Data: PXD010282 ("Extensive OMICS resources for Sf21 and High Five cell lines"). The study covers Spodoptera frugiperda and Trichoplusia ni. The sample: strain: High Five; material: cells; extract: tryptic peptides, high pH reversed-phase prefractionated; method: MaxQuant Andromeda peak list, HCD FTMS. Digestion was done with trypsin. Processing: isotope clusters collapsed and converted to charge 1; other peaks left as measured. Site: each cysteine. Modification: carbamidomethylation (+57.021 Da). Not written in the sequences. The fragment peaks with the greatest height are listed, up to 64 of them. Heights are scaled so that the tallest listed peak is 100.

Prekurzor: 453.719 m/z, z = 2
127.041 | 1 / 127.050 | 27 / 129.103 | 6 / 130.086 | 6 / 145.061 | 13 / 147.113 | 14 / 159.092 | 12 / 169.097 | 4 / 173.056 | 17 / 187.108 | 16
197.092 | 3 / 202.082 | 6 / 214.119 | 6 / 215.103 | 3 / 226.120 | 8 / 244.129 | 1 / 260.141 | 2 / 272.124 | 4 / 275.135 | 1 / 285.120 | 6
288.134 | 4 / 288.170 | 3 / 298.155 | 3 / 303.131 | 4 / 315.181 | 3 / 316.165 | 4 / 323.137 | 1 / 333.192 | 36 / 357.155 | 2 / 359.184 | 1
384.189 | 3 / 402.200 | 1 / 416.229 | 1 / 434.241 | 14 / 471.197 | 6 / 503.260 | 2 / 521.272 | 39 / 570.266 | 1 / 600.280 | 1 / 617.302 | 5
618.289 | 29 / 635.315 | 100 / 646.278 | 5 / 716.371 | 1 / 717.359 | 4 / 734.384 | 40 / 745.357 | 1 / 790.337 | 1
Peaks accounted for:
129.103 → y1-H2O
130.086 → y1-NH3
145.061 → a2
147.113 → y1
159.092 → imm W
173.056 → b2
187.108 → internal DV-CO
202.082 → internal NS
214.119 → internal VN
215.103 → internal DV
244.129 → a3
260.141 → internal TW-CO
272.124 → b3
285.120 → internal NST-H2O
288.134 → internal TW
303.131 → internal NST
315.181 → y2-H2O
316.165 → y2-NH3
333.192 → y2
359.184 → y6-NH3^2
402.200 → internal VNST
416.229 → y3-H2O
434.241 → y3
503.260 → y4-H2O
521.272 → y4
617.302 → y5-H2O
618.289 → y5-NH3
635.315 → y5
716.371 → y6-H2O
717.359 → y6-NH3
734.384 → y6
Likeliest peptide: GDVNSTWK [0.99]
PTMs: none
Molecular formula: C39H59N11O14
Share of listed intensity explained: 85%
Cleavages seen: 6 of 7
Observed mass: 905.423 Da
Stretches of unproven order: G1-D2